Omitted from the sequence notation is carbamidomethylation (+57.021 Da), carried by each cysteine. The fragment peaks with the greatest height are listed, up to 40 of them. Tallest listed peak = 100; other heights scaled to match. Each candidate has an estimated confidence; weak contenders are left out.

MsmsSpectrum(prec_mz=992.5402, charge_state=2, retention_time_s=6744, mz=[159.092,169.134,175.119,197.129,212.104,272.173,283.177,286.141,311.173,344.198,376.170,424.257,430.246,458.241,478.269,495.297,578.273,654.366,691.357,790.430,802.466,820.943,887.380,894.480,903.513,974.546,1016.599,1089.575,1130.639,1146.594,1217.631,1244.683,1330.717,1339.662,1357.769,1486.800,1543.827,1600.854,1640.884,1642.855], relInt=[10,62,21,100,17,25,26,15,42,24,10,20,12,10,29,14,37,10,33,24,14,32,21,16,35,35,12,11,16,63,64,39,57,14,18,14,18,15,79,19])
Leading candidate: PVFPGGVLAGDTAGFLNVPR
P(correct): 0.98
PTMs: none
Intensity explained: 65%
From protein: Electron transfer flavoprotein-ubiquinone oxidoreductase (101743256, A0A8R1WJ30)
Location: 368-387
Taxon: Bombyx mori
Observed mass: 1983.066 Da
Fragment assignments:
  169.13 a_2
  175.12 y_1
  197.13 b_2
  212.10 PGG internal
  272.17 y_2
  311.17 NVP internal
  344.20 b_3
  424.26 LNVP internal
  495.30 PGGVLA internal
  654.37 b_7
  802.47 y_7
  820.94 y_17^2
  894.48 y_18^2
  974.55 y_9
  1089.58 y_10
  1146.59 y_11
  1217.63 y_12
  1330.72 y_13
  1486.80 y_15
  1543.83 y_16
  1640.88 y_17

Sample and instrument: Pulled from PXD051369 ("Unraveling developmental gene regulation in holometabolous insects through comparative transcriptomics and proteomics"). In terms of species, the sample is from Bombyx mori. Sample details: material: whole animal; time: pupa, day 3 post-pupation; stage: pupa. The sample was digested using trypsin. Spectra were acquired by HCD fragmentation; the instrument was Orbitrap Exploris 480.